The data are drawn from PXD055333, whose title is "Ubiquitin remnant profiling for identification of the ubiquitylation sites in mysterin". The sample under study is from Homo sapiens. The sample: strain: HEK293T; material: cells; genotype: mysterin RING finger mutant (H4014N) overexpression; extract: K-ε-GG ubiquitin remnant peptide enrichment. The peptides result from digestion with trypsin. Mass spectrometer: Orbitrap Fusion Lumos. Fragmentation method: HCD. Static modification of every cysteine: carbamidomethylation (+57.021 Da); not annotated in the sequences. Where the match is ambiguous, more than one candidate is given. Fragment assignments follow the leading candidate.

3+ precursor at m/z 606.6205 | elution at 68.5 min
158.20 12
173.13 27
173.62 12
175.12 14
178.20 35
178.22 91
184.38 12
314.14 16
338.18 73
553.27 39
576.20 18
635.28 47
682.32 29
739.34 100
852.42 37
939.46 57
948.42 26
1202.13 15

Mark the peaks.
175.12 is y(1), 553.27 is y(5), 682.32 is y(6), 739.34 is y(7), 852.42 is y(8), 939.46 is y(9), 635.28 is b(4), 948.42 is b(7)-H2O

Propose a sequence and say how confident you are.
YK[+114.0429]DNPFSLGESFGSR
Probability correct: 0.99
Could also be: none

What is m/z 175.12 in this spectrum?
That peak, m/z 175.12, is y(1): the last residue (R), charge 1+.

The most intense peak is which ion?
The peak at m/z 739.34 is y(7): the last 7 residues (GESFGSR), charge 1+.

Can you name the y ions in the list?
y1, y5, y6, y7, y8 and y9.